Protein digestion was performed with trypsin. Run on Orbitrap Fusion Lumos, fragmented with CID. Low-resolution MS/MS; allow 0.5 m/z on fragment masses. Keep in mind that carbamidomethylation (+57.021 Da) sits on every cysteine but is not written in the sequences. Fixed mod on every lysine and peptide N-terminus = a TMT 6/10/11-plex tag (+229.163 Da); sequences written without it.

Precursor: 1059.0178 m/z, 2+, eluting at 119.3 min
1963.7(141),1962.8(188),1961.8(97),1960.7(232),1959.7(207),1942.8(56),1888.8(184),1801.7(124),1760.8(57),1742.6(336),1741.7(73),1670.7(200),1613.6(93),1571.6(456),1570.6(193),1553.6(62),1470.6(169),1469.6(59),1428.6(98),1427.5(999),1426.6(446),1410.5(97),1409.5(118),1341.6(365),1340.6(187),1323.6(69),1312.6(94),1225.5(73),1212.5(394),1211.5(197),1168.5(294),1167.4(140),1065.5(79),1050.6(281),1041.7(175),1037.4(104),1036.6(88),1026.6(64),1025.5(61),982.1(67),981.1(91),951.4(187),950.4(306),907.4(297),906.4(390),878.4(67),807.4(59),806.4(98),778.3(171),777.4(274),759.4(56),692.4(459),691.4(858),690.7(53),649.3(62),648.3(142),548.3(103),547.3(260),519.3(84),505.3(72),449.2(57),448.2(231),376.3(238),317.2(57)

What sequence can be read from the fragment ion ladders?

A neutral mass of 2116.021 Da follows from the precursor at m/z 1059.0178 with charge 2+.

y ladder, starting at 19.018 for water plus a proton, read from the C-terminus:
y1 376.3: +357.3 = K(+229.16)
y2 505.3: +129.0 = E
y3 691.4: +186.1 = W
y4 806.4: +115.0 = D
y6 950.4: +144.0 = maybe G + S; order not shown
y8 1211.5: +261.1 = maybe C(+57.02) + T, or F + N, or M(+15.99) + N; order not shown
y9 1340.6: +129.1 = E
y10 1469.6: +129.0 = E
y11 1570.6: +101.0 = T
Last y -> MH+ (whole peptide): 546.4 = maybe M + W, after taking off the terminal +229.16; order not shown

b series | from N-terminus | start H+ (1.007):
b1 317.2: +316.2 = S with the terminal +229.16
b2 448.2: +131.0 = M
b3 547.3: +99.1 = V
b4 648.3: +101.0 = T
b5 777.4: +129.1 = E
b6 906.4: +129.0 = E
b8 1167.4: +261.0 = maybe C(+57.02) + T, or F + N, or M(+15.99) + N; order not shown
b? 1426.6: +259.2 = maybe C(+57.02) + V, or M + Q; order not shown
b? 1741.7: +315.1 = maybe E + W; order not shown
Difference between MH+ less water and the last b ion: 357.3 = K(+229.16)

These singly charged ions give only part of the sequence: SMVTEE[261.0 Da][144.0 Da]DWEK.

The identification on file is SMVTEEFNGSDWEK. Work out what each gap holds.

261.0: FN, 261.111 by calculation
144.0: GS, 144.053 by calculation
Whole peptide: calculated 2116.019 Da, measured 2116.021.

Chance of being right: 99%
Peak annotations: [(317.2, "b1"), (376.3, "y1"), (448.2, "b2"), (449.2, "b2 iso1"), (505.3, "y2"), (519.3, "a3"), (547.3, "b3"), (548.3, "b3 iso1"), (648.3, "b4"), (649.3, "b4 iso1"), (691.4, "y3"), (692.4, "y3 iso1"), (759.4, "b5-H2O"), (777.4, "b5"), (778.3, "b5 iso1"), (806.4, "y4"), (807.4, "y4 iso1"), (878.4, "a6"), (906.4, "b6"), (950.4, "y6"), (951.4, "y6 iso1"), (1025.5, "a7"), (1167.4, "b8"), (1211.5, "y8"), (1323.6, "y9-NH3"), (1340.6, "y9"), (1409.5, "b11-NH3"), (1410.5, "b11-NH3 iso1"), (1426.6, "b11"), (1469.6, "y10"), (1553.6, "y11-NH3"), (1570.6, "y11"), (1741.7, "b13")]